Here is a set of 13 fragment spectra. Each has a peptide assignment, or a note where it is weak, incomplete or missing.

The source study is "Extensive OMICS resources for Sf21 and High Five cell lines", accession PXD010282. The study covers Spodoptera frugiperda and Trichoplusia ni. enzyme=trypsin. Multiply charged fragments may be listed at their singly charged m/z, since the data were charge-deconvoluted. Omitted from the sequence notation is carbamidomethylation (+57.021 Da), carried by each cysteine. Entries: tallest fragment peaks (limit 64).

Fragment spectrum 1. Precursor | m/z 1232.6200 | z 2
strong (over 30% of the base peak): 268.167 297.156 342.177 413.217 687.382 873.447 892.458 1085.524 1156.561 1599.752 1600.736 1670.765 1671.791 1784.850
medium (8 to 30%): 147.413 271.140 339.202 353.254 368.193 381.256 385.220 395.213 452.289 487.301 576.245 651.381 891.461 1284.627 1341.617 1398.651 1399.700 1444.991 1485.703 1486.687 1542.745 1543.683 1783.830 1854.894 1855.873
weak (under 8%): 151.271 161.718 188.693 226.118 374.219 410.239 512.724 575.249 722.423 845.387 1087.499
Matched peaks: int APV at 268.167, b4 at 271.140, int GAAP at 297.156, int AAPV at 339.202, b5 at 342.177, y3 at 374.219, a6 at 385.220, b6 at 413.217, int PVALA at 452.289, y4 at 487.301, y6 at 687.382, y8 at 873.447, y10 at 1085.524, y11 at 1156.561, y13 at 1284.627, y14 at 1341.617, y15 at 1398.651, y16 at 1485.703, y18 at 1599.752, y19 at 1670.765, y20 at 1783.830, y21 at 1854.894
Best candidate: GAAAAAPVALAGGSGGGAAPDADAELQAR selected as M+1 (0.99)
Matched intensity: 61%
Precursor neutral mass: 2463.225 Da (M+1 peak)

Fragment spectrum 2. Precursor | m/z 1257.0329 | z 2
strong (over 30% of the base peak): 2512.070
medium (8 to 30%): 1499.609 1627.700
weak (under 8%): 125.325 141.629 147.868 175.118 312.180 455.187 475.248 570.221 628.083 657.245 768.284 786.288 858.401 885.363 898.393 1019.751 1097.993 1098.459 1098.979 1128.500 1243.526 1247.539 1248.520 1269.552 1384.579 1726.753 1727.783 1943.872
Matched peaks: y1 at 175.118, y2 at 312.180, b4 at 455.187, y3 at 475.248, b5 at 570.221, b6 at 657.245, b7-H2O at 768.284, b7 at 786.288, b8 at 885.363, y6 at 898.393, b10 at 1128.500, b11 at 1243.526, prec-H2O 2+ at 1247.539, y9 at 1269.552, y10 at 1384.579, y11 at 1499.609, y12 at 1627.700, y13 at 1726.753
Best candidate: STEHDSEVKDDLEEYMEYHR selected as M+1 (0.99)
Matched intensity: 40%
Precursor neutral mass: 2512.051 Da (M+1 peak)

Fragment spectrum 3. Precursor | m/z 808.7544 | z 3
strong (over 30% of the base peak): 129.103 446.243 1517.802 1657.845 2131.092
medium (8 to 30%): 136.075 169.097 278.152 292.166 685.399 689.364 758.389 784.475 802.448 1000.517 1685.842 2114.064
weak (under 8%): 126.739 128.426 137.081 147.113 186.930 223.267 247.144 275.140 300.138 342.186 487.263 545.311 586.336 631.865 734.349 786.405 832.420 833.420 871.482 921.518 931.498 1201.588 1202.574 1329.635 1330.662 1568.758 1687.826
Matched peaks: y1-H2O at 129.103, Imm-Y at 136.075, Imm-Y iso1 at 137.081, y1 at 147.113, int PA at 169.097, b2-NH3 at 275.140, y2 at 278.152, b2 at 292.166, int PAM at 300.138, y4 at 446.243, y5 at 545.311, y7 at 689.364, y8 at 802.448, y19-NH3 at 2114.064, y19 at 2131.092
Best candidate: YKPFLREDIESNQLGSVPAMK selected as M+2 (0.90)
Matched intensity: 63%
Precursor neutral mass: 2423.241 Da (M+2 peak)

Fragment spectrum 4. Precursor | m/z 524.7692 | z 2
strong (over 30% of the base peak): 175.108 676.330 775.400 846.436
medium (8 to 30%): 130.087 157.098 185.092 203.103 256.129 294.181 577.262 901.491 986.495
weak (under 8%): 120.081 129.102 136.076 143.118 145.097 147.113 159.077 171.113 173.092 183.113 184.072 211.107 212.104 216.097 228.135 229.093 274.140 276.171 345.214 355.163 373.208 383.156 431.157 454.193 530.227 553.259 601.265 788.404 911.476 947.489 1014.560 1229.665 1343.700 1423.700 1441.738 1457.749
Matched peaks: Imm-F at 120.081, y1-H2O at 129.102, y1-NH3 at 130.087, int AV-CO at 143.118, int TA-CO at 145.097, y1 at 147.113, int AV at 171.113, int TA at 173.092, a2 at 175.108, b2-H2O at 185.092, b2 at 203.103, b3-H2O at 256.129, b3 at 274.140, y2-H2O at 276.171, y2 at 294.181, a4 at 345.214, b4 at 373.208, int VN[Ammonia-loss]GE at 383.156, int N[Ammonia-loss]GEF at 431.157, y5 at 577.262, y6 at 676.330, y7 at 775.400, y8 at 846.436, y9 at 947.489
Best candidate: TTAVVN[Ammonia-loss]GEFK (0.70); alternatively none of these (0.30)
Precursor neutral mass: 1047.524 Da

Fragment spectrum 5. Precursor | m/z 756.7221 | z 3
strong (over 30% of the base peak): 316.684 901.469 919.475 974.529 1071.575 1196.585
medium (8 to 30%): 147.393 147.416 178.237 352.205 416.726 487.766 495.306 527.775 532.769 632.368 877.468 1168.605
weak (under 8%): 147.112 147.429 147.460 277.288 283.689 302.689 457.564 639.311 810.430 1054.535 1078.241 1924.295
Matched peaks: y1 at 147.112, b6 2+ at 316.684, b7 2+ at 352.205, b8 2+ at 416.726, y8 2+ at 487.766, b5 at 495.306, y9-NH3 2+ at 527.775, b10-H2O 2+ at 532.769, b6 at 632.368, y7 at 877.468, b9-H2O at 901.469, b9 at 919.475, y8 at 974.529, y9-NH3 at 1054.535, y9 at 1071.575, y10-NH3 at 1168.605, b11 at 1196.585
Best candidate: RALPGHAESYNPPPEYLLDK selected as M+1 (0.90)
Matched intensity: 83%
Precursor neutral mass: 2267.144 Da (M+1 peak)

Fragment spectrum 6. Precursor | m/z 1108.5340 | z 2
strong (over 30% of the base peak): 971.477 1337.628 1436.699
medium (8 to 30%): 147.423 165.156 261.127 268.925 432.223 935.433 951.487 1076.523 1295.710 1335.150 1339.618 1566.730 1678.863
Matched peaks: b2 at 261.127, y3 at 432.223, y7 at 951.487, y10 at 1337.628, y11 at 1436.699
Best candidate: M[Oxidation]LEFLEVQEEYIKDEQR selected as M+1 (0.90)
Matched intensity: 36%
Precursor neutral mass: 2215.053 Da (M+1 peak)

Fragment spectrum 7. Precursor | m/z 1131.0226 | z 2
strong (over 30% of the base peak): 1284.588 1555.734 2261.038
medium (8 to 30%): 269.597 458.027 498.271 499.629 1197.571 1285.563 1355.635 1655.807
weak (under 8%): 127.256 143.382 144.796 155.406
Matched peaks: y4 at 498.271, y11 at 1197.571, y12 at 1284.588, y13 at 1355.635, y15 at 1555.734
Best candidate: SSDTSQVSLASATSSSHEPEPR selected as M+1 (0.60); alternatively none of these (0.40)
Precursor neutral mass: 2260.031 Da (M+1 peak)

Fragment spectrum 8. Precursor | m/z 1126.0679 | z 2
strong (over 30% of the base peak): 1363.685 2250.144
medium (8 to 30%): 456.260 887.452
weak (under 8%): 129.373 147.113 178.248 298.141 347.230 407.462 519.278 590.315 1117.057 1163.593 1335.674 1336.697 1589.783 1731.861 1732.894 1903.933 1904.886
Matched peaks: y1 at 147.113, int AEP at 298.141, y3 at 347.230, b4 at 456.260, y5 at 519.278, y6 at 590.315, y9 at 887.452, prec-NH3 2+ at 1117.057, b11 at 1163.593, b13 at 1363.685, b15 at 1589.783, b17 at 1731.861, b19 at 1903.933
Best candidate: RIADALTFSTSAEPEAAGDSLK selected as M+1 (0.90)
Matched intensity: 49%
Precursor neutral mass: 2250.121 Da (M+1 peak)

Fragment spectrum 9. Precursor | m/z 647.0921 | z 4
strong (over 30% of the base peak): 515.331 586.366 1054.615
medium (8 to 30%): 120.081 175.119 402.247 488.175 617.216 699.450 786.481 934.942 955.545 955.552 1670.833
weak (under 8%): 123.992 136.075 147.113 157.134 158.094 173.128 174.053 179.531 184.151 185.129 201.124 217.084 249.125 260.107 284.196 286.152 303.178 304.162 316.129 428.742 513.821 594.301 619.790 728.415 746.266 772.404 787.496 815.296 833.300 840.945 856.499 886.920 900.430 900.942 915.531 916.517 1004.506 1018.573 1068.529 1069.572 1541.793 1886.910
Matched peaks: int LA-CO at 157.134, y1-NH3 at 158.094, int SL-CO at 173.128, y1 at 175.119, int LA at 185.129, int SL at 201.124, b3 at 284.196, y2-NH3 at 286.152, y2 at 303.178, int PW[Dioxidation] at 316.129, y3 at 402.247, b8 2+ at 428.742, int PW[Dioxidation]GD at 488.175, y4 at 515.331, y5 at 586.366, int PW[Dioxidation]GDE at 617.216, y6 at 699.450, b7 at 728.415, int PW[Dioxidation]GDEE at 746.266, y7 at 786.481, b16 2+ at 900.430, y8 at 915.531, b17-H2O 2+ at 934.942, b9 at 955.545, b10 at 1054.615, b14 at 1541.793, b15 at 1670.833, b17 at 1886.910
Best candidate: IGLIHGHQVVPW[Dioxidation]GDEESLALVQR (0.85); alternatively none of these (0.15)
Matched intensity: 78%
Precursor neutral mass: 2584.339 Da

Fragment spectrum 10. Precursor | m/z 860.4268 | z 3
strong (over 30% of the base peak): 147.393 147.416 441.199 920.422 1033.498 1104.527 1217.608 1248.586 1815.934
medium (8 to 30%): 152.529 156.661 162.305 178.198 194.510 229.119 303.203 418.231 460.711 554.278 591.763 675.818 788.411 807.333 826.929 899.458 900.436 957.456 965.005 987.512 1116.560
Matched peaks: y3 at 303.203, y4 at 418.231, b7 2+ at 460.711, y7 at 788.411, b6 at 807.333, y8-NH3 at 899.458, b7 at 920.422, y9 at 987.512, b8 at 1033.498, b9 at 1104.527, y10 at 1116.560, y11 at 1217.608, b11 at 1248.586
Best candidate: QDRYDELLASGITEAQLEQN[Deamidated]GVK selected as M+1 (0.90)
Matched intensity: 53%
Precursor neutral mass: 2578.259 Da (M+1 peak)

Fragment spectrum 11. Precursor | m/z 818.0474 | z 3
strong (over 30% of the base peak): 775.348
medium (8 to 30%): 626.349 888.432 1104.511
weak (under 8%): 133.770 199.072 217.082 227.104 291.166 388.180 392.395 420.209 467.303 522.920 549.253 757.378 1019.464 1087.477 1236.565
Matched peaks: int SE-H2O at 199.072, int SE at 217.082, int PE at 227.104, y3 at 291.166, y7 2+ at 388.180, y4 at 420.209, y5 at 549.253, b6 at 626.349, b7 at 757.378, y7 at 775.348, b8 at 888.432, y9 at 1019.464, b10-NH3 at 1087.477, b10 at 1104.511
Best candidate: SPLTNIMMSELSEMIPEEEGSK (0.90)
Matched intensity: 93%
Precursor neutral mass: 2451.120 Da
Termini: one end was not made by the enzyme

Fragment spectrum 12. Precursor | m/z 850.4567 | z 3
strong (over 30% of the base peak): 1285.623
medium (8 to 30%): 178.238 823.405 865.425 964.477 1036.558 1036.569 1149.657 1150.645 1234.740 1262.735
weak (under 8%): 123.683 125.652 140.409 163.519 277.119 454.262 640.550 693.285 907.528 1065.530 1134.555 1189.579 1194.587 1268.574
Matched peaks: int EF at 277.119, b8 2+ at 454.262, y7 at 865.425, b8 at 907.528, y8 at 964.477, b9 at 1036.558, b10 at 1149.657, a11 at 1234.740, b11 at 1262.735, y11 at 1285.623
Best candidate: APIRPLMQEIIPSHVNVNEFSR selected as M+2 (0.90)
Matched intensity: 69%
Precursor neutral mass: 2548.348 Da (M+2 peak)

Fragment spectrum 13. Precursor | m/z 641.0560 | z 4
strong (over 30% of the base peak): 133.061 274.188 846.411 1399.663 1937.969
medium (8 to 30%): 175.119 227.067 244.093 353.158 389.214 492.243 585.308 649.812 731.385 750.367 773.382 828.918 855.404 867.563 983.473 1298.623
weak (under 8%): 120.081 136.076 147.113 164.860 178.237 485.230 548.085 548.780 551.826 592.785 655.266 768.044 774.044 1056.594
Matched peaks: y1 at 175.119, b2-NH3 at 227.067, b2 at 244.093, y2 at 274.188, y3 at 389.214, y8 2+ at 492.243, y9 2+ at 548.780, y11 2+ at 649.812, y6 at 731.385, y22 3+ at 773.382, y7 at 846.411, y8 at 983.473, y11 at 1298.623, y12 at 1399.663, y18 at 1937.969
Best candidate: DQDGAHPALGTVTSDLHN[Deamidated]GWVDVR (0.99)
Matched intensity: 67%
Precursor neutral mass: 2560.195 Da